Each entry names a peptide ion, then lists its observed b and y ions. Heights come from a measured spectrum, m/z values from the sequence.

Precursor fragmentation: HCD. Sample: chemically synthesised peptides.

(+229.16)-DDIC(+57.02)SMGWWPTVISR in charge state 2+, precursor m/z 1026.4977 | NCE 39
175.119 26 y1
262.151 10 y2
345.197 29 b1
375.235 9 y3
460.224 100 b2
474.303 6 y4
573.308 19 b3
575.351 3 y5
672.404 28 y6
733.339 16 b4
820.371 17 b5
858.483 11 y7
951.411 10 b6
1008.433 30 b7
1044.562 5 y8
1101.584 9 y9
1194.512 14 b8
1232.625 5 y10
1319.656 5 y11
1380.591 5 b9
1479.687 6 y12
1592.771 6 y13
1707.798 1 y14

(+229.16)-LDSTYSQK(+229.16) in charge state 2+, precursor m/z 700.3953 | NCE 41
343.254 38 b1
376.276 66 y1
458.281 100 b2
504.334 17 y2
545.313 15 b3
591.366 18 y3
646.361 21 b4
754.430 12 y4
809.424 13 b5
896.456 14 b6
942.509 43 y6
1057.536 14 y7

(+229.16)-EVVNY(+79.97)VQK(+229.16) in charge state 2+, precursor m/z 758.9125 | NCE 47
359.213 100 b1
376.276 26 y1
458.281 50 b2
504.334 15 y2
557.350 21 b3
603.403 7 y3
671.393 30 b4
846.432 2 y4
914.422 6 b5
960.475 2 y5
1013.491 1 b6